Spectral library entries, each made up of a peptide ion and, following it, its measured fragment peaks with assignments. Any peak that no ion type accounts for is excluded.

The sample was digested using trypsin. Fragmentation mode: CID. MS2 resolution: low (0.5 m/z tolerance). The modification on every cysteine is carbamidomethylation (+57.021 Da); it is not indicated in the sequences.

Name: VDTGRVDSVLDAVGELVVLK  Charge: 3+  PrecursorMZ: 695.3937
260.3|3(y2) 359.4|6(y3) 458.4|12(y4) 459.4|3(y4 M+1) 529.4|5(b5) 565.5|13(y16-H2O+++) 571.4|6(y5) 606.0|25(b12-H2O++)
615.0|52(b12++) 700.5|6(y6) 701.5|2(y6 M+1) 739.5|3(y7-H2O) 743.4|3(b7) 757.5|100(y7) 758.5|21(y7 M+1) 814.1|28(b16++)
830.4|4(b8) 854.7|8(b17-H2O++) 856.6|21(y8) 857.6|9(y8 M+1) 863.7|24(b17++) 913.2|15(b18++) 927.6|7(y9) 928.6|3(y9 M+1)
929.5|9(b9) 930.5|2(b9 M+1) 969.8|12(b19++) 1042.6|12(y10 or b10) 1155.7|2(y11) 1228.6|5(b12) 1229.7|3(b12 M+1)
How sure: 99%